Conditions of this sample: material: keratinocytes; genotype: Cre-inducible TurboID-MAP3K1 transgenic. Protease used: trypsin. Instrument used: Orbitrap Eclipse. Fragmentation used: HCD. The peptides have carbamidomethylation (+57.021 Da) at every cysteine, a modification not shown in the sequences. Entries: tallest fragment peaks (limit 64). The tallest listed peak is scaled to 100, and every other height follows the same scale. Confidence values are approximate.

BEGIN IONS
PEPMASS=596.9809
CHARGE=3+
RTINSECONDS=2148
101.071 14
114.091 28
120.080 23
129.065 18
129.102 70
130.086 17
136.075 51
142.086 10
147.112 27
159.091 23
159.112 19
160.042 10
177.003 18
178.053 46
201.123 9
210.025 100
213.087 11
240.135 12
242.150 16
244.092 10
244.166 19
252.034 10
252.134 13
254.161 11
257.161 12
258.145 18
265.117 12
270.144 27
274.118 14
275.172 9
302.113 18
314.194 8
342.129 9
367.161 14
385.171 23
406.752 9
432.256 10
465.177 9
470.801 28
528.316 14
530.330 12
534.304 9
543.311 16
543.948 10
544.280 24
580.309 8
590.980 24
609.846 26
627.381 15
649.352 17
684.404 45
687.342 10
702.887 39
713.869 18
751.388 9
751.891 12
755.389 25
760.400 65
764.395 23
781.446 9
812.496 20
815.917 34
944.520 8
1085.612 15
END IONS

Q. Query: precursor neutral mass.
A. M = (m/z − 1.00728) × 3 = 1787.921 Da.

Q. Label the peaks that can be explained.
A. 147.112 [y1], 275.172 [y2], 530.330 [y5], 627.381 [y6], 314.194 [y6(2+)], 684.404 [y7], 812.496 [y8], 406.752 [y8(2+)], 470.801 [y9(2+)], 528.316 [y10(2+)], 609.846 [y11(2+)], 702.887 [y12(2+)], 760.400 [y13(2+)], 142.086 [b1], 270.144 [b2], 385.171 [b3], 129.102 [y1-H2O], 130.086 [y1-NH3], 257.161 [y2-H2O], 258.145 [y2-NH3], 751.388 [y13-H2O(2+)], 751.891 [y13-NH3(2+)], 815.917 [y14-NH3(2+)], 252.134 [b2-H2O], 367.161 [b3-H2O], 114.091 [a1], 242.150 [a2], 590.980 [p-H2O(3+)], 240.135 [internal-PAA], 244.092 [internal-QD], 274.118 [internal-DW-CO], 302.113 [internal-DW], 465.177 [internal-DWY], 101.071 [imm. Q], 136.075 [imm. Y], 159.091 [imm. W]

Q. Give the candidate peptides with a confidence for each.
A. [Formyl]-IQDWYDKKGPAAIQK (85%) or anything else (15%)

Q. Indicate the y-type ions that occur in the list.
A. y1, y2, y5, y6, y7, y8, y9, y10, y11, y12 and y13.

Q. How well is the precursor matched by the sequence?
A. m/z (calc) = 596.9808; error = +0.1 ppm.

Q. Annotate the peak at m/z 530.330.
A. The peak at m/z 530.330 comes from y5, that is, the last 5 residues (AAIQK), charge 1+.